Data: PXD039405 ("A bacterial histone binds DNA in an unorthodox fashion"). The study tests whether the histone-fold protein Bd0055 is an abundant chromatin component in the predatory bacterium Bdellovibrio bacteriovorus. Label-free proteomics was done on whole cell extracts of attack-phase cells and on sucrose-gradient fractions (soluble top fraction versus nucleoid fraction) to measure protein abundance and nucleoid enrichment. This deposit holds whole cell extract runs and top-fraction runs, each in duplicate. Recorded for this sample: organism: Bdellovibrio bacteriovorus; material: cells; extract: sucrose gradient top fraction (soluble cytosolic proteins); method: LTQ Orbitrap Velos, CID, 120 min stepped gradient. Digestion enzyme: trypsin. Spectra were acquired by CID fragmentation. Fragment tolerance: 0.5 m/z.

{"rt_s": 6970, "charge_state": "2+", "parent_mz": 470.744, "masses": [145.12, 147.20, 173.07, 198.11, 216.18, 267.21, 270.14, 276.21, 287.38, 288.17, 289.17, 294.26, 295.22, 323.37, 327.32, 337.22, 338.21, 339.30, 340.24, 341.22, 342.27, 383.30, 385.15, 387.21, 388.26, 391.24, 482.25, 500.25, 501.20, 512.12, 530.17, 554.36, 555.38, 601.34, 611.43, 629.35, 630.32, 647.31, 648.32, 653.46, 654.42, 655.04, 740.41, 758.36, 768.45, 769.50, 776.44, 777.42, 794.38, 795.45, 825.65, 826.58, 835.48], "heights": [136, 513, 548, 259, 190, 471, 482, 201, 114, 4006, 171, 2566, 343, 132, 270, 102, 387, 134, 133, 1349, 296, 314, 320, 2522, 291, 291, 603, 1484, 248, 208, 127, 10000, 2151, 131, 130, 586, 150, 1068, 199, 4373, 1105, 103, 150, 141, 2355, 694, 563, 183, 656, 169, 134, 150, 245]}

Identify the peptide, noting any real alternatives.
1) DGDVLFFK (near certain, 99%)

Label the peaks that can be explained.
* 147.20 = y1
* 173.07 = b2
* 270.14 = b3-H2O
* 276.21 = y2-H2O
* 288.17 = b3
* 294.26 = y2
* 327.32 = y5++
* 387.21 = b4
* 388.26 = b4 13C
* 482.25 = b5-H2O
* 500.25 = b5
* 501.20 = b5 13C
* 554.36 = y4
* 555.38 = y4 13C
* 629.35 = b6-H2O
* 630.32 = b6-H2O 13C
* 647.31 = b6
* 648.32 = b6 13C
* 653.46 = y5
* 654.42 = y5 13C
* 768.45 = y6
* 769.50 = y6 13C
* 776.44 = b7-H2O
* 777.42 = b7-H2O 13C
* 794.38 = b7
* 795.45 = b7 13C

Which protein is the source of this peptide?
Ribosome-binding ATPase YchF (ychF, A0A1Z3N6N9, Bdellovibrio bacteriovorus), residues 356 to 363.